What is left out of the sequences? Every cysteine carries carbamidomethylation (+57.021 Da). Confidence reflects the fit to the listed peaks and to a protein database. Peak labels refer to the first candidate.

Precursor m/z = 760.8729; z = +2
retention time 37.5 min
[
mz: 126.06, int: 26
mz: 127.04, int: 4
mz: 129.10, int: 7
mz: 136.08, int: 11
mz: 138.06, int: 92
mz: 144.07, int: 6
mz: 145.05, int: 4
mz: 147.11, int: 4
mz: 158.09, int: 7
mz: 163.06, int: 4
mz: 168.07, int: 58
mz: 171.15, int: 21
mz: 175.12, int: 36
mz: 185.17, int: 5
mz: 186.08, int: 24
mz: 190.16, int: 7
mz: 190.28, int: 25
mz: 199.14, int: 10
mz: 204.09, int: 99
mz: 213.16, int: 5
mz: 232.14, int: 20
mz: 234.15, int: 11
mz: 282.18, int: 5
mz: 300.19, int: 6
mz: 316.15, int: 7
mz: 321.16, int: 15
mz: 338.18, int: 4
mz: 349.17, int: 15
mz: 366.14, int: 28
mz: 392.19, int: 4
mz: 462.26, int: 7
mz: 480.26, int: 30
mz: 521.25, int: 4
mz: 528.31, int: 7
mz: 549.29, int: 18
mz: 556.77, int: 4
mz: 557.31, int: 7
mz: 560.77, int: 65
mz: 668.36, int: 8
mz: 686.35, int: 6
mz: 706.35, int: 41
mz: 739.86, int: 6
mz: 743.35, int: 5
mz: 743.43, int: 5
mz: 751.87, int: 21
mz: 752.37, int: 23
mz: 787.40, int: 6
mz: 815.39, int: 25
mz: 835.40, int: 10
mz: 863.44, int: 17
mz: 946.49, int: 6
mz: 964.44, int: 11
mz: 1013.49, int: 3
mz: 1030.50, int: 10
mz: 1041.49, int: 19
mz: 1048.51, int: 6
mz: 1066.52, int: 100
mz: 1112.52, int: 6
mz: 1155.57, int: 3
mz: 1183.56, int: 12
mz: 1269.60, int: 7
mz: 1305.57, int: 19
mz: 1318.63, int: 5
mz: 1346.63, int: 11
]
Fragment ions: 136.08: imm. Y | 158.09: y1-NH3 | 171.15: a2 | 175.12: y1 | 199.14: b2 | 321.16: y2-NH3 | 338.18: y2 | 392.19: y3-NH3 | 480.26: y4 | 521.25: b9^2+ | 556.77: b10^2+ | 557.31: b5 | 560.77: y9^2+ | 686.35: b6 | 706.35: y6 | 751.87: prec-H2O^2+ | 752.37: prec-NH3^2+ | 787.40: a7 | 815.39: b7 | 835.40: y7 | 964.44: y8 | 1013.49: a9 | 1041.49: b9 | 1112.52: b10 | 1155.57: a11 | 1183.56: b11 | 1305.57: y11-NH3 | 1318.63: a12 | 1346.63: b12
Rank 1: VVSDREEPEAAYR
Confidence in the match: 99%
Mods: none | Formula: C64H101N19O24 | Monoisotopic mass: 1519.7267 Da | Precursor error: +3.0 ppm | Protein: Chondroitin sulfate proteoglycan 4 (CSPG4, Q6UVK1) | Location: 1968-1980 | Protein's organism: Homo sapiens | Neutral mass: 1519.731 Da | Order not fixed by the main ion series: S3-D4, P8-E9

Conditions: Source species: Homo sapiens. The sample: strain: A375 melanoma cell line; material: cells; extract: streptavidin enrichment of biotinylated proteins. The protease here was trypsin. Instrument: Q Exactive (fragmentation by HCD).